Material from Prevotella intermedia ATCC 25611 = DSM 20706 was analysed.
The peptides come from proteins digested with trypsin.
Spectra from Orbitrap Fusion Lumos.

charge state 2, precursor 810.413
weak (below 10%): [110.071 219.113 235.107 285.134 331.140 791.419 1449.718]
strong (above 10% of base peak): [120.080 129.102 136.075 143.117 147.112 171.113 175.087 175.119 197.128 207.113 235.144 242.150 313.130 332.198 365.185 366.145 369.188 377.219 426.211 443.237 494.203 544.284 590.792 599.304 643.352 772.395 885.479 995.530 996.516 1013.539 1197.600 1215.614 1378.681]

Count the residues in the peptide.
The peptide has 14 residues.

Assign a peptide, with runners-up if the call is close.
GLAYW[Oxidation]QIEVTGPNR
Confidence in the match: 0.90
Other contenders: n/a

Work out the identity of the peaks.
772.395  y7
885.479  y8
242.150  b3
171.113  b2
1215.614  y10
1013.539  y9
136.075  Imm-Y
544.284  y5
599.304  y10-18^2
1197.600  y10-18
643.352  y6
443.237  y4
207.113  internal AY-28
175.119  y1
143.117  a2
996.516  y9-17
995.530  y9-18
426.211  y4-17
366.145  internal YW[Oxidation]
1378.681  y11
369.188  y3-17
494.203  internal YW[Oxidation]Q
235.107  internal AY
331.140  internal W[Oxidation]Q
1449.718  y12